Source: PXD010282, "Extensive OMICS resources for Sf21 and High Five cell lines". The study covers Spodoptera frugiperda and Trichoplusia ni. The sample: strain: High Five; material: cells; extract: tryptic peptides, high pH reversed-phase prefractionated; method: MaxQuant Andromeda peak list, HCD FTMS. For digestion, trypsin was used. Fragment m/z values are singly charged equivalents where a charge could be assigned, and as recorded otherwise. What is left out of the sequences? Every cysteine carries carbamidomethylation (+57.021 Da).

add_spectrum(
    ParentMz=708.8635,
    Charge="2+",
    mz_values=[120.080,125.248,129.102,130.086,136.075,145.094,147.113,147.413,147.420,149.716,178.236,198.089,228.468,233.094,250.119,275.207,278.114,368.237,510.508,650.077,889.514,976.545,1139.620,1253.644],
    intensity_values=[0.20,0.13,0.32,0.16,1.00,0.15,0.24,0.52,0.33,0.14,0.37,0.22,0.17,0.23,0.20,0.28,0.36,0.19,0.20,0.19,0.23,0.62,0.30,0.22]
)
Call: YNYSDAMLAIKK
Confidence: near certain, 99%
PTMs: none
Molecular formula: C64H101N15O19S
Precursor error: +0.4 ppm
Matched intensity: 56%
Source protein: Uncharacterized protein LOC113491835 (LOC113491835, A0A7E5V940)
Protein positions: 135-146
Organism: Trichoplusia ni
Neutral mass: 1415.712 Da
Order not shown by the fragments: D5-I10
Fragment assignments: 129.102 = y1-H2O, 130.086 = y1-NH3, 136.075 = immonium Y, 147.113 = y1, 250.119 = a2, 275.207 = y2, 278.114 = b2, 889.514 = y8, 976.545 = y9, 1139.620 = y10, 1253.644 = y11